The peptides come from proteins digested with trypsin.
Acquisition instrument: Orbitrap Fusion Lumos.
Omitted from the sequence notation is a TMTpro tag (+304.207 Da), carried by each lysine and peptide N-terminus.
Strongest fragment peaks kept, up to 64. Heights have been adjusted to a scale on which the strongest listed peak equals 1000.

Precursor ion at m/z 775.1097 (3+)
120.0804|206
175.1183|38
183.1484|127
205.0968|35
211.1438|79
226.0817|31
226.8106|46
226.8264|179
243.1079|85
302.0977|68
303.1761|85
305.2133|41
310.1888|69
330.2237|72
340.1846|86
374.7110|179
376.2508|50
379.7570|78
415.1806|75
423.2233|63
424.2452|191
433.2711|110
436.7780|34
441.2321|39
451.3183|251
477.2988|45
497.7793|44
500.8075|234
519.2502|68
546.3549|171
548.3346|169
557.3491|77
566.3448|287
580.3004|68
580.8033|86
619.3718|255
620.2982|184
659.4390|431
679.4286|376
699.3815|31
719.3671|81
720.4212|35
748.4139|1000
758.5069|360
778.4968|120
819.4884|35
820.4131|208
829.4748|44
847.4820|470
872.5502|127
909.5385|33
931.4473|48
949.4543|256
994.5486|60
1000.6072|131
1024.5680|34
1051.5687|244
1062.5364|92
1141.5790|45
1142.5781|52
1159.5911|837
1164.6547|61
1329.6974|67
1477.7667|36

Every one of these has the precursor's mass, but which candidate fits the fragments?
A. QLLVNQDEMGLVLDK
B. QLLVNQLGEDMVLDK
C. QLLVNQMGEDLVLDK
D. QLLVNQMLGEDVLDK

Candidate B. b and y ions that find a matching peak: 10 for A, 12 for B, 10 for C and 10 for D.

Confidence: high
Fragment ions: y1 (451.3183), y2 (566.3448), y3 (679.4286), y4 (778.4968), y5 (909.5385), y6 (1024.5680), b1 (433.2711), b2 (546.3549), b3 (659.4390), b4 (758.5069), b5 (872.5502), b6 (1000.6072), y2-H2O (548.3346), internal GED (302.0977), internal LGED (415.1806), intact tag (305.2133)
Probable second peptide in the scan: ATAAEVFGLPLETVTSEQR (3+, m/z 775.09): y1 (175.1183), y2 (303.1761), b2 (477.2988), y4 (519.2502), b4 (619.3718), y5 (620.2982), y6 (719.3671), b5 (748.4139), y7 (820.4131), b6 (847.4820), y8 (949.4543), b7 (994.5486), b8 (1051.5687), y9 (1062.5364), y10 (1159.5911), b9 (1164.6547), y12 (1329.6974)